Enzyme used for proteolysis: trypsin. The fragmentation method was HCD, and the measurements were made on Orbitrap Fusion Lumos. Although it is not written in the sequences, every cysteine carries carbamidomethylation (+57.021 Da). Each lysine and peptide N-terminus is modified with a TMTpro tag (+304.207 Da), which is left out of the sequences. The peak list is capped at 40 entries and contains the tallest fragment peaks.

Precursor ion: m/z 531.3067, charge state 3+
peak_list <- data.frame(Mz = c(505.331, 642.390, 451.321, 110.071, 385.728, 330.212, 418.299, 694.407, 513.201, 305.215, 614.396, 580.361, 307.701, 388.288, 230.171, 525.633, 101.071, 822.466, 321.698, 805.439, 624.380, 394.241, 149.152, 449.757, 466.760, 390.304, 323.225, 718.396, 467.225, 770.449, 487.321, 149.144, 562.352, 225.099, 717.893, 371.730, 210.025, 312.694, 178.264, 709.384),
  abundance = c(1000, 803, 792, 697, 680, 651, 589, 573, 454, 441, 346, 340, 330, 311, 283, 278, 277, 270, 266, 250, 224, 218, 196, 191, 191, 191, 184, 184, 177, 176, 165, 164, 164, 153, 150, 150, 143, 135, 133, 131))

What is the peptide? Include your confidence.
ISHQQNEK
Estimated probability: 0.99

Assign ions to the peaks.
mz,ion
101.071,immonium Q
110.071,immonium H
225.099,int(SH)
305.215,whole tag
312.694,b3-H2O²⁺
321.698,b3²⁺
385.728,b4²⁺
390.304,a1
418.299,b1
449.757,b5²⁺
451.321,y1
466.760,y5-H2O²⁺
487.321,b2-H2O
505.331,b2
525.633,precursor-NH3³⁺
562.352,y2-H2O
580.361,y2
614.396,a3
624.380,b3-H2O
642.390,b3
694.407,y3
770.449,b4
805.439,y4-NH3
822.466,y4

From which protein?
ATP-dependent RNA helicase DHX29 (Dhx29, Q6PGC1), residues 317 to 324.

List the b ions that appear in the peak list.
b1, b2, b3, b4 and b5.

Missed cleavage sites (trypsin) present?
No.